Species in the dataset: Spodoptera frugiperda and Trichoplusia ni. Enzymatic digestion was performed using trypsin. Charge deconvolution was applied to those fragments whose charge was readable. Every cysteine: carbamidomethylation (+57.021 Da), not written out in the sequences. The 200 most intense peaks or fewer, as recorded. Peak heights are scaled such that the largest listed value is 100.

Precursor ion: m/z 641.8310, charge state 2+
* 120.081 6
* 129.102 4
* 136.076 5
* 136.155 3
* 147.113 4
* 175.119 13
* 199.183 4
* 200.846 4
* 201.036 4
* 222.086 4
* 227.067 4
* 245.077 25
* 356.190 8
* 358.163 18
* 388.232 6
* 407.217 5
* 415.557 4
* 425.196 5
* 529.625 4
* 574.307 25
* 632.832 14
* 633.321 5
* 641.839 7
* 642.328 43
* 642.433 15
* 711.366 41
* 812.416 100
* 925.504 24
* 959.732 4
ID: EDLLTHWNVR, near certain
PTMs: none
Elemental formula: C57H87N17O17
Calculated mass: 1281.6466 Da
Species: Trichoplusia ni
Observed mass: 1281.647 Da
Stretches of unproven order: E1-D2, N8-V9
Assigned peaks: 175.119: y1; 227.067: b2-H2O; 245.077: b2; 356.190: y5^2+; 358.163: b3; 388.232: y3; 425.196: internal THW; 574.307: y4; 632.832: precursor-H2O^2+; 633.321: precursor-NH3^2+; 711.366: y5; 812.416: y6; 925.504: y7